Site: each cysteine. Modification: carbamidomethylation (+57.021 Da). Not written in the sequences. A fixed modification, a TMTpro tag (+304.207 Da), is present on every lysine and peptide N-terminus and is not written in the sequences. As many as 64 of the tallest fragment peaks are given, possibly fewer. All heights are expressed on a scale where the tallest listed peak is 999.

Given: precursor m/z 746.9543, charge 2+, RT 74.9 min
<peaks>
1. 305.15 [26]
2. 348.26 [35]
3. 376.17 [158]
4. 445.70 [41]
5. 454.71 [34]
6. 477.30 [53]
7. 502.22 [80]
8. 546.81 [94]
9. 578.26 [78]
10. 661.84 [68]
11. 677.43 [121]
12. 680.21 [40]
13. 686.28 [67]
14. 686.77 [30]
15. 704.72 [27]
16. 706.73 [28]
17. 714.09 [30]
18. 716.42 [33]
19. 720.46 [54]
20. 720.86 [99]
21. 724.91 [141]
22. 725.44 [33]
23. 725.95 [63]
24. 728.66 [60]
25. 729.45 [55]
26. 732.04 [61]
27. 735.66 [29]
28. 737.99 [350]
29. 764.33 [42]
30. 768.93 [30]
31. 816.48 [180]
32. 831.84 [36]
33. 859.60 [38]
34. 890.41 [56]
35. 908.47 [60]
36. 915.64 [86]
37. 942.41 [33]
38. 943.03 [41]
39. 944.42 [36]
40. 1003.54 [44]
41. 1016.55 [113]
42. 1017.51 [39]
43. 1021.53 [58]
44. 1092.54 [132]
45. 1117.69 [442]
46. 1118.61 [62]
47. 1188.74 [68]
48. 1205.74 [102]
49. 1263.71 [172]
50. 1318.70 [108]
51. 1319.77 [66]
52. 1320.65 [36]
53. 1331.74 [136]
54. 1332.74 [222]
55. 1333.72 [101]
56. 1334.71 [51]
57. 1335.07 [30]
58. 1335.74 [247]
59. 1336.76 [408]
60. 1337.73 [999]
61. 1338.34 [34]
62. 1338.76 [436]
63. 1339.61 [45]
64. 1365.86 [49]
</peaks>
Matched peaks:
y8: 816.48
y9 +V: 915.64
y10 +T: 1016.55
y11 +T: 1117.69
b1 +A: 376.17
b2 +T: 477.30
b3 +T: 578.26
b4 +V: 677.43
b5 +S: 764.33
b7 +GS: 908.47
b8 +I: 1021.53
b9 +A: 1092.54
b10 +L: 1205.74
b11 +L: 1318.70
b7-H2O: 890.41
b8-H2O: 1003.54
a1: 348.26
precursor-H2O++: 737.99
y10 iso1: 1017.51
y11 iso1: 1118.61
b11 iso1: 1319.77
Match: ATTVSGSIALLR 0.99
Modified residues: only the fixed ones
Elemental formula: C59[13C]7H118N16[15N]2O20
Calculated monoisotopic mass: 1491.8945 Da
Explained intensity: 35%
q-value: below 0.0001
Observed mass: 1491.894 Da

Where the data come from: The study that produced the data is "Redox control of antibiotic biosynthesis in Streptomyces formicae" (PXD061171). Source organism: Streptomyces formicae. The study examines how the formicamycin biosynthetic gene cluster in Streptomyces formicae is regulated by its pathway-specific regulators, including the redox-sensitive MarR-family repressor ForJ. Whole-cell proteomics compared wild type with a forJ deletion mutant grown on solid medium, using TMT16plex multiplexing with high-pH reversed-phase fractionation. Recorded for this sample: material: whole-cell biomass; medium: SFM agar; time: 5 days growth. Enzyme used for proteolysis: trypsin. Recorded with CID fragmentation (instrument: Orbitrap Eclipse). Fragment m/z values are accurate only to about 0.5.